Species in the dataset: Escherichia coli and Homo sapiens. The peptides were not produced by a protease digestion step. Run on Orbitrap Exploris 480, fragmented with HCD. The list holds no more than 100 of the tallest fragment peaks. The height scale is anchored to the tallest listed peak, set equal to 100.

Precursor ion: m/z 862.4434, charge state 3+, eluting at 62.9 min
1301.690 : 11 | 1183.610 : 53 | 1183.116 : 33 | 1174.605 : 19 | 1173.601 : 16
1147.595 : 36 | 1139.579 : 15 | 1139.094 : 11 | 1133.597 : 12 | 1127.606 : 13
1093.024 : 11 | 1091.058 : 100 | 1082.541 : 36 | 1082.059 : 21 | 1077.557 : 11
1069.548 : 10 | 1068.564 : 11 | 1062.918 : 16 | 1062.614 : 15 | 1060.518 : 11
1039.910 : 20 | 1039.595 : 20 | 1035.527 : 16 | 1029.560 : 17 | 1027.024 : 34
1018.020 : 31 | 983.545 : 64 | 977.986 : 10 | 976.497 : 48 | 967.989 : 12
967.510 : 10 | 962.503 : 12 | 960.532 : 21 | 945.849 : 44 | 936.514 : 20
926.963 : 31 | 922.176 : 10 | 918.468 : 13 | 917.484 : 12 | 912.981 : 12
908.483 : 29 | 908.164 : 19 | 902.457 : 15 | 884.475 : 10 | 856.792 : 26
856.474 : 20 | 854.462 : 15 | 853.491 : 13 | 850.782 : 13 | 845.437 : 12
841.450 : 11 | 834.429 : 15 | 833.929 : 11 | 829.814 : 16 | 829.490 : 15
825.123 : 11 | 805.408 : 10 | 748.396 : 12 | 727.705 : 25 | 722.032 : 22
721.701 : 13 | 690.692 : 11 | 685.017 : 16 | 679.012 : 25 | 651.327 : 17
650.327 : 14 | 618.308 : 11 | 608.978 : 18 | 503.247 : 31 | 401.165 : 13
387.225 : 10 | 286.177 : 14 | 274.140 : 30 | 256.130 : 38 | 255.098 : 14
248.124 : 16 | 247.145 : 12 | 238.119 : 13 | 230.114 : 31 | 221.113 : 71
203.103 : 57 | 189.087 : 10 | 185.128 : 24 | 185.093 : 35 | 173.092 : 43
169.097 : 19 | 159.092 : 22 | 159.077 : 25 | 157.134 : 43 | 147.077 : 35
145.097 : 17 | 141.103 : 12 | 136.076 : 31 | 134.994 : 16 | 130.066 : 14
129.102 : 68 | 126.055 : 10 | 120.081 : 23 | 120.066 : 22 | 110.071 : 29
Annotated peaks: y1 (120.066) | y2 (221.113) | y9 (976.497) | b3 (401.165) | b7 (902.457) | b9 (1060.518) | b10 (1173.601) | b11 (1301.690) | b13++ (748.396) | b14++ (805.408) | b15++ (833.929) | b16++ (926.963) | b18++ (1027.024) | b19++ (1091.058) | b20++ (1147.595) | b21++ (1183.116) | y2-H2O (203.103) | y3-H2O (274.140) | y4-H2O (387.225) | b2-H2O (255.098) | b16-NH3++ (918.468) | b17-H2O++ (967.510) | b17-NH3++ (967.989) | b18-H2O++ (1018.020) | b19-H2O++ (1082.059) | b19-NH3++ (1082.541) | b20-NH3++ (1139.094) | b21-NH3++ (1174.605) | IAT internal (286.177) | imm H (110.071) | imm W (159.092) | b15++ 13C (834.429) | b21++ 13C (1183.610)
Peptide matches:
- [Acetyl]-TEQMTLRGTLKGHNGWVTQIATT (prob. 99%)
PTMs: acetylation on the N-terminus; Elemental formula: C111H181N33O36S; Mass error: +0.6 ppm; Bonds covered: 14 of 22; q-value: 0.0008; From protein: Small ribosomal subunit protein RACK1 (RACK1, P63244); Residues the ladder does not order: T1-Q3, M4-R7, G8-T9, G12-H13, V17-T18